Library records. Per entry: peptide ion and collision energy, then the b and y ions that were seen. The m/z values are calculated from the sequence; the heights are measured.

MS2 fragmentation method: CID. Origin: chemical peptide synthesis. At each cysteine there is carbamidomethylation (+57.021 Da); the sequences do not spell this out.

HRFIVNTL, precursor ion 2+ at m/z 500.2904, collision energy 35
  233.150 11 y2
  294.167 8 b2
  327.198 3 b5 2+
  347.193 4 y3
  384.219 27 b6 2+
  434.743 100 b7 2+
  441.236 2 b3
  446.261 5 y4
  554.320 25 b4
  559.345 1 y5
  653.388 28 b5
  706.413 4 y6
  767.431 18 b6
  862.515 2 y7
  868.479 3 b7

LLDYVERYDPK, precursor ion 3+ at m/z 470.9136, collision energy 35
  147.113 1 y1
  227.175 11 b2
  244.166 41 y2
  339.682 1 y5 2+
  342.202 3 b3
  404.203 1 y6 2+
  445.243 2 b7 2+
  453.738 1 y7 2+
  505.266 2 b4
  522.256 1 y4
  526.774 1 b8 2+
  535.269 3 y8 2+
  584.288 100 b9 2+
  592.783 39 y9 2+
  604.334 2 b5
  632.814 1 b10 2+
  649.325 12 y10 2+
  678.357 1 y5
  733.377 1 b6
  807.400 1 y6
  889.478 2 b7
  906.468 1 y7
  1052.541 1 b8
  1167.568 1 b9

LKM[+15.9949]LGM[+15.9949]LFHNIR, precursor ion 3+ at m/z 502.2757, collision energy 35
  175.119 62 y1
  195.114 1 b3 2+
  242.186 25 b2
  270.156 9 y4 2+
  280.167 1 b5 2+
  288.203 4 y2
  343.690 10 y5 2+
  353.685 4 b6 2+
  389.222 29 b3
  400.232 4 y6 2+
  402.246 21 y3
  410.227 7 b7 2+
  473.750 18 y7 2+
  483.761 22 b8 2+
  539.305 39 y4
  552.291 3 b9 2+
  558.803 43 y9 2+
  559.327 43 b5
  609.312 5 b10 2+
  632.320 100 y10 2+
  665.854 16 b11 2+
  686.373 37 y5
  696.368 12 y11 2+
  706.363 8 b6
  799.457 11 y6
  819.447 12 b7
  946.493 1 y7
  966.515 1 b8
  1003.514 3 y8